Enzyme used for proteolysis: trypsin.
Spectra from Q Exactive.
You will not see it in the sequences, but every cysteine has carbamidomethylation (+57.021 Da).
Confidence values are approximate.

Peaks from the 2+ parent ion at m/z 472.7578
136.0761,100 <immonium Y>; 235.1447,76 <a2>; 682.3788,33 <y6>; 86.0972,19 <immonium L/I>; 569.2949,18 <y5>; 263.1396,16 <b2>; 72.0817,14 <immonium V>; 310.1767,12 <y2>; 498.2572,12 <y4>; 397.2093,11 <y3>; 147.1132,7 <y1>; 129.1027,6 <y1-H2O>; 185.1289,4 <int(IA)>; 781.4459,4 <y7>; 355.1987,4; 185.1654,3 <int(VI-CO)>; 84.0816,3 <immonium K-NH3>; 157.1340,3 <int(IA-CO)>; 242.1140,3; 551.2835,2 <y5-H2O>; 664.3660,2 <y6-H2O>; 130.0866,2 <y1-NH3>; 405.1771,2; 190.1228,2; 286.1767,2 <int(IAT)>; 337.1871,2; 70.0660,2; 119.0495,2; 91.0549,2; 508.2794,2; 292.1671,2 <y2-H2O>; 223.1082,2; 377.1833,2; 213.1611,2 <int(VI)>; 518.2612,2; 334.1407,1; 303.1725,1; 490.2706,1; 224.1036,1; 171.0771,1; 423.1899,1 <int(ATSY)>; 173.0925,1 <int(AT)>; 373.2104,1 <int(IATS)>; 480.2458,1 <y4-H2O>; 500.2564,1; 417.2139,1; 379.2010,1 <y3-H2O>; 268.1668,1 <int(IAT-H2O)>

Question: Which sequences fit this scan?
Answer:
  YVIATSYK	99%